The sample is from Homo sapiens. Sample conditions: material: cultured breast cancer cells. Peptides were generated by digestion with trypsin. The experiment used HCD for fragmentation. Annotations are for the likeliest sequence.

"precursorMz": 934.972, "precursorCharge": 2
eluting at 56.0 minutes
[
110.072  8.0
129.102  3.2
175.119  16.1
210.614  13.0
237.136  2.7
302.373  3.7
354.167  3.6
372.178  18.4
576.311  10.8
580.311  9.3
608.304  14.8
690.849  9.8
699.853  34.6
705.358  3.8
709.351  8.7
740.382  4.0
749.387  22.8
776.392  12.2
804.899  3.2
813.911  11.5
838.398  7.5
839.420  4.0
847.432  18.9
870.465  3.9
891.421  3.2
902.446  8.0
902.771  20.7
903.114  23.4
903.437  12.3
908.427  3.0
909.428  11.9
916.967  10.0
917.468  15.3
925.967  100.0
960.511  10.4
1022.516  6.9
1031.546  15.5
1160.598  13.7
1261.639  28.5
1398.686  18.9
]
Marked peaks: 175.119 y1 +R | 576.311 y5 | 705.358 y6 +E | 776.392 y7 +A | 847.432 y8 +A | 960.511 y9 +L | 1031.546 y10 +A | 1160.598 y11 +E | 1261.639 y12 +T | 1398.686 y13 +H | 699.853 y13²⁺ | 749.387 y14²⁺ +V | 813.911 y15²⁺ +E | 372.178 b3 +ELE | 608.304 b5 +VH | 709.351 b6 +T | 838.398 b7 +E | 909.428 b8 +A | 1022.516 b9 +L | 690.849 y13-H2O²⁺ | 740.382 y14-H2O²⁺ | 804.899 y15-H2O²⁺ | 354.167 b3-H2O | 891.421 b8-H2O | 580.311 a5 | 925.967 parent-H2O²⁺ | 237.136 VH internal | 110.072 imm(H)
Putative IDs:
1) ELEVHTEALAAEASKDR, secure, 99%
Mods: none
Share of listed intensity explained: 78%
Protein match: Serine/threonine-protein kinase MRCK alpha (CDC42BPA, Q5VT25)
Position in protein: 630-646
Organism: Homo sapiens